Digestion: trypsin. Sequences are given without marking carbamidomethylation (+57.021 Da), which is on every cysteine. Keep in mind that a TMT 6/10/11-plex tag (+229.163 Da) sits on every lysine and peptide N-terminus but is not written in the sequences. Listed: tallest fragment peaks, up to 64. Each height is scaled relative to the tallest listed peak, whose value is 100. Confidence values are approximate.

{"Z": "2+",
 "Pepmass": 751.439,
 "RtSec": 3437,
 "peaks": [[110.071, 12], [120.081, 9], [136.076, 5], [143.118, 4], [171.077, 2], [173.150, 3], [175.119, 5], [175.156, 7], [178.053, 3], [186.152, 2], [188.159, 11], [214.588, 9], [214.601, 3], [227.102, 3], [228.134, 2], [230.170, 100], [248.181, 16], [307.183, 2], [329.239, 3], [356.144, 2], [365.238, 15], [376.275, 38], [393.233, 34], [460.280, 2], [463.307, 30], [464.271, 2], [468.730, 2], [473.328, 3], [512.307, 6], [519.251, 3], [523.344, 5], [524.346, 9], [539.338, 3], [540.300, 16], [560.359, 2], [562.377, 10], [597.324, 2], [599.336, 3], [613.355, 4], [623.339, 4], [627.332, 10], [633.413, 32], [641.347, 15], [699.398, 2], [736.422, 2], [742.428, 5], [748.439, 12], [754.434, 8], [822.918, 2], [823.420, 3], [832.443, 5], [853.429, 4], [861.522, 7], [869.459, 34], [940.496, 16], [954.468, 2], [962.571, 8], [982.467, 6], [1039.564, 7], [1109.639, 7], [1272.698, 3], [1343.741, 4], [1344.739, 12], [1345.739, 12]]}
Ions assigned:
120.081: Imm-F
136.076: Imm-Y
230.170: cleaved tag
365.238: a1
376.275: y1
393.233: b1
463.307: y2
512.307: a2
540.300: b2
562.377: y3
613.355: a3
623.339: b3-H2O
633.413: y4
641.347: b3
736.422: b4-H2O
742.428: precursor-H2O++
748.439: y5
754.434: b4
861.522: y6
869.459: b5
940.496: b6
962.571: y7
1039.564: b7
1109.639: y8
Sequence: YFTLN(deam)AVSK
Confidence: 99%
PTMs: deamidation on N5
Formula: C65[13C]8H114N12[15N]2O19
Theoretical neutral mass: 1500.8594 Da
Bonds covered: 8 of 8
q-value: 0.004